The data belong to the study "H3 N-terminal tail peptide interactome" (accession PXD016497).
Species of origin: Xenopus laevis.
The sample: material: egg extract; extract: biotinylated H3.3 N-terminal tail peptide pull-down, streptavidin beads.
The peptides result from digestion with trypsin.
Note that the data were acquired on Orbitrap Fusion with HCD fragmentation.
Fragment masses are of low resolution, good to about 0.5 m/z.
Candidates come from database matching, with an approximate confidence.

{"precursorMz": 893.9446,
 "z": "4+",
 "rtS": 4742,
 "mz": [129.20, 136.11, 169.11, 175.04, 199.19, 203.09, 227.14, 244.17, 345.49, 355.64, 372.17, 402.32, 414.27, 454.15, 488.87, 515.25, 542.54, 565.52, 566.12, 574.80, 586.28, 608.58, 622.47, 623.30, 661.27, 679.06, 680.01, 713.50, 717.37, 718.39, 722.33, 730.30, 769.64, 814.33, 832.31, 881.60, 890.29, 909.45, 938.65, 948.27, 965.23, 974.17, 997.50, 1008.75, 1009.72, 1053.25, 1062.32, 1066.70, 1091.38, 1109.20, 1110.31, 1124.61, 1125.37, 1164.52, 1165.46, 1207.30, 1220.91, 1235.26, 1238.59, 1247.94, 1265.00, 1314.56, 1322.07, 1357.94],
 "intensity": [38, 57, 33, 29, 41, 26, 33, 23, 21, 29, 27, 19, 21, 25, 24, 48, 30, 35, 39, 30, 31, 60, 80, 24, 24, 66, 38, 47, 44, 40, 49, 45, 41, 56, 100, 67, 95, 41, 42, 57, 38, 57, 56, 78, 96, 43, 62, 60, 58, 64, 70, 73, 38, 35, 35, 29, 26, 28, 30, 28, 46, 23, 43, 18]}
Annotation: y7 = 832.31 | b11(2+) = 622.47 | y18(2+) = 1008.75 | b12(2+) = 679.06 | y20(2+) = 1109.20 | b13(2+) = 722.33 | y4 = 515.25 | b23(2+) = 1265.00 | y6 = 717.37 | b24(2+) = 1322.07 | y16(2+) = 909.45 | y21(2+) = 1165.46 | b21(2+) = 1164.52 | y5 = 586.28 | y1 = 175.04 | b22(2+) = 1207.30 | b2 = 203.09 | y3 = 402.32
First choice: SDTSGHFERLLISLAQGNRDESNNVDMALVQR (firm)
PTMs: none | Elemental formula: C148H242N48O53S | Theoretical neutral mass: 3571.7438 Da | Precursor error: +1.5 ppm | Cleavages seen: 16 of 31 | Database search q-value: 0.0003 | Protein: Annexin (anxa11.S, Q641H0) | Measured neutral mass: 3571.749 Da | Order taken from the database: S1-D2, T3-L11, A15-Q16, G17-E21, V30-Q31